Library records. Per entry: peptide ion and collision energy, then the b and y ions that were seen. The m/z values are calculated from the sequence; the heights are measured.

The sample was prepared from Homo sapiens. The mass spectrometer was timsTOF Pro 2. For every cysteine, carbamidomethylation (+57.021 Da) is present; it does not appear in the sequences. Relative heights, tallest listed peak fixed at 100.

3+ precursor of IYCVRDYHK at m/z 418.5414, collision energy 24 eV
[277.15 46] = b2
[447.24 43] = y3
[489.23 44] = y7^2+
[562.26 42] = y4
[570.77 100] = y8^2+
[807.38 19] = b6
[977.46 38] = y7

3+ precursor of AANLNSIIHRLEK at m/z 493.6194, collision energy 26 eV
[341.70 80] = y5^2+
[398.25 51] = y6^2+
[498.30 63] = y8^2+
[545.34 23] = y4
[555.32 52] = y9^2+
[571.28 24] = b6
[611.87 89] = y10^2+
[668.89 100] = y11^2+
[682.40 50] = y5
[704.41 29] = y12^2+
[795.48 46] = y6
[908.57 35] = y7
[995.60 21] = y8
[1109.64 22] = y9

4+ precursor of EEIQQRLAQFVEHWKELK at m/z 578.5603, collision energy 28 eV
[259.09 57] = b2
[260.20 41] = y2
[389.24 30] = y3
[392.70 72] = b6^2+
[484.76 10] = b8^2+
[485.26 43] = y7^2+
[517.33 58] = y4
[534.80 75] = y8^2+
[608.33 28] = y9^2+
[672.36 100] = y10^2+
[703.41 41] = y5
[707.88 38] = y11^2+
[736.38 27] = b12^2+
[764.42 63] = y12^2+
[784.39 25] = b6
[840.47 52] = y6
[897.95 53] = b14^2+
[962.00 47] = b15^2+
[969.52 25] = y7

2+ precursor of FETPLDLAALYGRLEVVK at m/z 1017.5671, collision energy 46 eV
[474.29 77] = y4
[587.38 100] = y5
[703.33 59] = b6
[800.50 80] = y7
[887.45 53] = b8
[958.49 97] = b9
[963.56 60] = y8
[1071.57 60] = b10
[1076.65 63] = y9
[1147.68 79] = y10
[1218.72 69] = y11
[1446.83 29] = y13
[1689.88 24] = b15

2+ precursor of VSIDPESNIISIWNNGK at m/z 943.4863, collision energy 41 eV
[318.18 100] = y3
[415.22 97] = b4
[432.22 86] = y4
[618.30 61] = y5
[641.31 85] = b6
[728.35 46] = b7
[731.38 40] = y6
[818.42 57] = y7
[931.50 54] = y8
[955.47 58] = b9
[1044.58 48] = y9
[1068.56 73] = b10
[1155.59 61] = b11
[1158.63 40] = y10
[1245.66 50] = y11
[1268.67 30] = b12
[1471.75 19] = y13

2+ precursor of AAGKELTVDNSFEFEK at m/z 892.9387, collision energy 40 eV
[423.22 7] = y3
[457.24 46] = b5
[570.32 100] = b6
[671.37 46] = b7
[770.44 73] = b8
[786.37 67] = y6
[885.47 73] = b9
[900.41 28] = y7
[1015.44 92] = y8
[1114.51 41] = y9
[1215.55 36] = y10
[1328.64 49] = y11
[1457.68 16] = y12

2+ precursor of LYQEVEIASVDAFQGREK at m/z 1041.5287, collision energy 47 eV
[534.26 100] = b4
[617.34 53] = y5
[633.32 56] = b5
[762.37 37] = b6
[835.44 29] = y7
[875.45 61] = b7
[946.49 30] = b8
[950.47 35] = y8
[1049.54 7] = y9
[1136.57 29] = y10
[1207.61 32] = y11
[1320.69 28] = y12

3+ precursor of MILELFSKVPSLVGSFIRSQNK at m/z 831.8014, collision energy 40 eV
[245.13 38] = b2
[261.16 16] = y2
[358.22 36] = b3
[373.22 7] = y6^2+
[389.21 7] = y3
[446.75 20] = y7^2+
[476.25 14] = y4
[481.77 23] = b8^2+
[487.26 56] = b4
[490.27 21] = y8^2+
[518.78 35] = y9^2+
[531.31 28] = b9^2+
[568.31 33] = y10^2+
[579.83 15] = b10^2+
[600.34 32] = b5
[623.35 11] = b11^2+
[624.86 19] = y11^2+
[632.35 12] = y5
[668.37 13] = y12^2+
[679.89 8] = b12^2+
[716.90 62] = y13^2+
[729.43 16] = b13^2+
[745.43 32] = y6
[747.41 20] = b6
[757.94 31] = b14^2+
[766.43 35] = y14^2+
[801.45 17] = b15^2+
[830.48 16] = y15^2+
[834.44 11] = b7
[874.00 63] = y16^2+
[874.99 26] = b16^2+
[892.50 17] = y7
[947.53 100] = y17^2+
[962.54 20] = b8
[979.53 10] = y8
[1004.07 84] = y18^2+
[1009.58 13] = b18^2+
[1036.55 64] = y9
[1053.09 7] = b19^2+
[1061.61 17] = b9
[1068.59 58] = y19^2+
[1117.12 13] = b20^2+
[1125.14 42] = y20^2+
[1135.62 13] = y10
[1174.15 12] = b21^2+
[1181.68 11] = y21^2+
[1245.69 15] = b11
[1248.71 19] = y11
[1335.74 6] = y12
[1358.78 12] = b12
[1432.79 22] = y13
[1457.84 6] = b13
[1514.87 13] = b14
[1531.86 14] = y14